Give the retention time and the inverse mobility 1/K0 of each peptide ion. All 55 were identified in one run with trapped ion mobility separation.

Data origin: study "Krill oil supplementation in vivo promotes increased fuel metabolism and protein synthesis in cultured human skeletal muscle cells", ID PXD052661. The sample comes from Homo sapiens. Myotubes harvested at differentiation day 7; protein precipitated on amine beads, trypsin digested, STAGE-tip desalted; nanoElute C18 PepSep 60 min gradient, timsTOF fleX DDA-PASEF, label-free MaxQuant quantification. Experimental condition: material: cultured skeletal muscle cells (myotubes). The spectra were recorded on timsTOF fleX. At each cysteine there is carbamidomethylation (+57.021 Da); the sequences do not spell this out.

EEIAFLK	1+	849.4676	32.8	1.221
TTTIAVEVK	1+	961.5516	17.0	1.275
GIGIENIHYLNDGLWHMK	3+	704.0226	38.1	0.900
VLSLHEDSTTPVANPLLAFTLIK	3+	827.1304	55.0	0.873
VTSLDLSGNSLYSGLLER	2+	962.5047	44.1	1.053
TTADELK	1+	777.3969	8.7	1.139
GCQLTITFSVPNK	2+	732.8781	32.9	0.881
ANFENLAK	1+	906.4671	14.9	1.264
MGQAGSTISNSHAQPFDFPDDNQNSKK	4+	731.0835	21.4	0.881
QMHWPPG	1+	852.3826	19.7	1.210
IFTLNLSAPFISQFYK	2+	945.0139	57.9	1.030
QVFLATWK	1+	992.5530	29.1	1.273
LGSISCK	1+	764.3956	8.6	1.154
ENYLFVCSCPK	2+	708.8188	26.5	0.919
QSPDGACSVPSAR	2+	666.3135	9.9	0.855
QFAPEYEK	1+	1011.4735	13.2	1.275
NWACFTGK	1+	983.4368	19.9	1.266
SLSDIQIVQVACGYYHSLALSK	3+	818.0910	50.5	0.940
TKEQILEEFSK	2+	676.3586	20.9	0.875
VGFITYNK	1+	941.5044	20.2	1.267
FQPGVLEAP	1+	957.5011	32.2	1.271
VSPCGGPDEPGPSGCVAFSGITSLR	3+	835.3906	36.1	0.961
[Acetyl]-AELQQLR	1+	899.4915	25.5	1.255
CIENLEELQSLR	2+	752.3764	31.7	0.920
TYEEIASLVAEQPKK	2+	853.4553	27.1	1.023
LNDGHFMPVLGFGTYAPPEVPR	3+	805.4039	44.8	0.931
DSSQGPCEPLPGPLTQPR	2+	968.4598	28.7	1.018
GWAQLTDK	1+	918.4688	17.9	1.272
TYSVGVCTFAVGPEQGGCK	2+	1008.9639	30.0	1.044
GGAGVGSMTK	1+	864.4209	8.0	1.236
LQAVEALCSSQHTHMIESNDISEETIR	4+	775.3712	28.1	0.899
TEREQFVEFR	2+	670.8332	17.7	0.882
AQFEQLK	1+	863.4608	12.6	1.231
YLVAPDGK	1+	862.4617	13.8	1.237
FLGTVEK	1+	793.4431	14.0	1.183
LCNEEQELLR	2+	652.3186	20.0	0.861
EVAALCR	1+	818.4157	10.7	1.170
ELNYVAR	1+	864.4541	12.4	1.227
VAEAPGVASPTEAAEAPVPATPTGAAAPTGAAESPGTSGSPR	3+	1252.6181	29.6	1.016
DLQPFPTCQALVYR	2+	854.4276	37.5	0.971
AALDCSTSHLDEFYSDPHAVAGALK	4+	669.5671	31.4	0.885
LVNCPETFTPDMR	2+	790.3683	26.0	0.928
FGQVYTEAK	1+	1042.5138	13.4	1.274
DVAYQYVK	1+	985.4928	16.3	1.269
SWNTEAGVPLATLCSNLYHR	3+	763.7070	39.0	0.887
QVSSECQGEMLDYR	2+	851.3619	19.1	0.951
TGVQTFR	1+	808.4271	10.3	1.188
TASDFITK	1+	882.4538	13.8	1.247
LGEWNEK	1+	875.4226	12.4	1.232
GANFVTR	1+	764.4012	10.0	1.142
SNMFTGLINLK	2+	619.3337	41.1	0.870
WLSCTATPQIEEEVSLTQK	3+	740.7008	36.1	0.882
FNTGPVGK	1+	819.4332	11.0	1.197
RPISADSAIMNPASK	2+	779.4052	16.7	0.939
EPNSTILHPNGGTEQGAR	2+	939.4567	12.5	1.022